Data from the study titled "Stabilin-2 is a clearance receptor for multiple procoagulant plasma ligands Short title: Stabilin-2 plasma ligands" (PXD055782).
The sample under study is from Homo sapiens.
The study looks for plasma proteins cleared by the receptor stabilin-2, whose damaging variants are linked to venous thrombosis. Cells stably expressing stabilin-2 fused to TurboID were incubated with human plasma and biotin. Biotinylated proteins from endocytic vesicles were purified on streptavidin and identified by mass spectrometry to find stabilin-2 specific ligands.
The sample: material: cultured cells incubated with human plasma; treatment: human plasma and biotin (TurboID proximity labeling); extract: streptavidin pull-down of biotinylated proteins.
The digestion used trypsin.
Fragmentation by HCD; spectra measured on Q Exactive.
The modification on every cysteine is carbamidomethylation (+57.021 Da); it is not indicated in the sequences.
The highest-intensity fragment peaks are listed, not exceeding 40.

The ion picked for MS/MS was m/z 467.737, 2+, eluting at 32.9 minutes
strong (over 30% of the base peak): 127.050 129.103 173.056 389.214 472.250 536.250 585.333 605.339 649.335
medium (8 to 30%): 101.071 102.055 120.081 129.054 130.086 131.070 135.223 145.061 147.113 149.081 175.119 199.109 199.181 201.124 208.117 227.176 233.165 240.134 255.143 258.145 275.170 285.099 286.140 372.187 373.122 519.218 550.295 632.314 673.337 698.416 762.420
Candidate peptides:
1) GDILM[Oxidation]NQK (prob. 0.99)
Molecular formula: C38H67N11O14S; Intensity explained: 65%; Backbone bonds with an ion: 6 of 7; Source protein: Protein O-mannosyl-transferase TMTC3 (TMTC3, Q6ZXV5); Location: 744-751; Protein's organism: Homo sapiens; Stretches of unproven order: G1-D2
Peak assignments: 147.113: y1, 275.170: y2, 389.214: y3, 536.250: y4, 649.335: y5, 762.420: y6, 173.056: b2, 286.140: b3, 129.103: y1-H2O, 130.086: y1-NH3, 372.187: y3-NH3, 472.250: y4-CH4SO, 519.218: y4-NH3, 585.333: y5-CH4SO, 632.314: y5-NH3, 698.416: y6-CH4SO, 145.061: a2, 258.145: a3, 199.181: int(IL-CO), 227.176: int(IL), 101.071: imm(Q)